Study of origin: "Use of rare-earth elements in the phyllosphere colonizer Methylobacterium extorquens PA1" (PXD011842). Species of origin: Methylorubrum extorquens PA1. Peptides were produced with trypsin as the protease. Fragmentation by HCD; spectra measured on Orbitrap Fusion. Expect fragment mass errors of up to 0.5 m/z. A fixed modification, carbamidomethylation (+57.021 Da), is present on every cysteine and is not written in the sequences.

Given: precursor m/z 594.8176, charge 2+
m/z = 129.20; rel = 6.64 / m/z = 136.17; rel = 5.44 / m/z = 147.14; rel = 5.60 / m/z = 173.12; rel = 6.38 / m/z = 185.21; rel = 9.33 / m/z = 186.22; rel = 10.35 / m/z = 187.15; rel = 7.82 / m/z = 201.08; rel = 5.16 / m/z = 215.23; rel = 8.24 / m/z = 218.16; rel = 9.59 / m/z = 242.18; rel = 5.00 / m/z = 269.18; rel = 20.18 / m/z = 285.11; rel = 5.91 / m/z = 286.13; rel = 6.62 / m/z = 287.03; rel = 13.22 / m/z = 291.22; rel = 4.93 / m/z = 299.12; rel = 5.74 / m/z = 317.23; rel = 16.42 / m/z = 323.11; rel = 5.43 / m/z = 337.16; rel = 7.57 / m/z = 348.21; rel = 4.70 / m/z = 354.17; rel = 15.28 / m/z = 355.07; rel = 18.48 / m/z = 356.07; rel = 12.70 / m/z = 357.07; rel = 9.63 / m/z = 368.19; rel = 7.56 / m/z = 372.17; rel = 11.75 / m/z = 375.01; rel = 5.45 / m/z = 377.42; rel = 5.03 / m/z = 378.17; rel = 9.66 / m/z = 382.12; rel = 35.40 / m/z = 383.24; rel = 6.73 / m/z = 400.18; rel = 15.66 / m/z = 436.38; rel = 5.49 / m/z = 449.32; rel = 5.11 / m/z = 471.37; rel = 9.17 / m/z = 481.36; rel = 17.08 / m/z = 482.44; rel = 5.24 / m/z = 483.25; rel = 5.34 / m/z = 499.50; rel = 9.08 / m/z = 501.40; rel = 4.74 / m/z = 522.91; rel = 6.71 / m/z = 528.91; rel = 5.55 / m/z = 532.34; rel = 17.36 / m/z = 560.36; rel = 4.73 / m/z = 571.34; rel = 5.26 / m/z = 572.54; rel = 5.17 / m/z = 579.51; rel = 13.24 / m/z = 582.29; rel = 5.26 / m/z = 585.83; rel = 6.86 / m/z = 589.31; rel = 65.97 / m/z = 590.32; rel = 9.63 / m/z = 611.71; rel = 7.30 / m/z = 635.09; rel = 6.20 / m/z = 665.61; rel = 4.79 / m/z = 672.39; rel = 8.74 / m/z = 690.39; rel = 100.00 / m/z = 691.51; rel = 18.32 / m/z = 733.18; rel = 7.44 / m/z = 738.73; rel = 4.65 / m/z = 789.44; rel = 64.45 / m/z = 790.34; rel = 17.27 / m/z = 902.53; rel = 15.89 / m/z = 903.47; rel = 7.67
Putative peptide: GGATLVTGPSGSGK (0.99)
Theoretical neutral mass: 1187.6146 Da | Precursor mass error: +5.1 ppm | Cleavages seen: 9 of 13 | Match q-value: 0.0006 | Neutral mass: 1187.621 Da
Peak identities: 147.14 y1, 291.22 y3, 348.21 y4, 532.34 y6, 589.31 y7, 690.39 y8, 789.44 y9, 902.53 y10, 186.22 b3, 287.03 b4, 400.18 b5, 129.20 y1-H2O, 571.34 y7-H2O, 672.39 y8-H2O, 269.18 b4-H2O, 382.12 b5-H2O, 481.36 b6-H2O, 582.29 b7-H2O, 372.17 a5, 471.37 a6, 585.83 precursor-H2O^2, 482.44 b6-H2O 13C, 590.32 y7 13C, 691.51 y8 13C, 790.34 y9 13C, 903.47 y10 13C